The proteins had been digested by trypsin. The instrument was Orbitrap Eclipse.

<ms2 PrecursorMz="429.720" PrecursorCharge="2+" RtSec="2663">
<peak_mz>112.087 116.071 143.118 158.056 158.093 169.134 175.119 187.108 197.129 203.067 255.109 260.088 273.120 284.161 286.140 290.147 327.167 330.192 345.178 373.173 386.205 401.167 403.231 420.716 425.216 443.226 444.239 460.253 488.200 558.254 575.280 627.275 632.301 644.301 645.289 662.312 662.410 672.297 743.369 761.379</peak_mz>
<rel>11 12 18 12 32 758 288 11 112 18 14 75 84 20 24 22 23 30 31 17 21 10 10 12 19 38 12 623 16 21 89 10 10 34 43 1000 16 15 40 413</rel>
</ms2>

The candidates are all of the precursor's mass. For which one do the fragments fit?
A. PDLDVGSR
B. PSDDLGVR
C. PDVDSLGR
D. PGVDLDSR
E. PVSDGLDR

Candidate E. Match counts for b and y ions: 2 for A, 2 for B, 2 for C, 2 for D and 9 for E.

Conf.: very strong
Peak annotations: imm(R-NH3) 112.09, y1-NH3 158.09, a2 169.13, y1 175.12, internal VS 187.11, b2 197.13, internal SD 203.07, internal SDG 260.09, y2-NH3 273.12, b3 284.16, internal DGL 286.14, y2 290.15, internal SDGL 373.17, y3-NH3 386.21, internal DGLD 401.17, y3 403.23, p-H2O++ 420.72, y4-NH3 443.23, y4 460.25, y5-NH3 558.25, y5 575.28, y6-H2O 644.30, y6-NH3 645.29, y6 662.31, y7-H2O 743.37, y7 761.38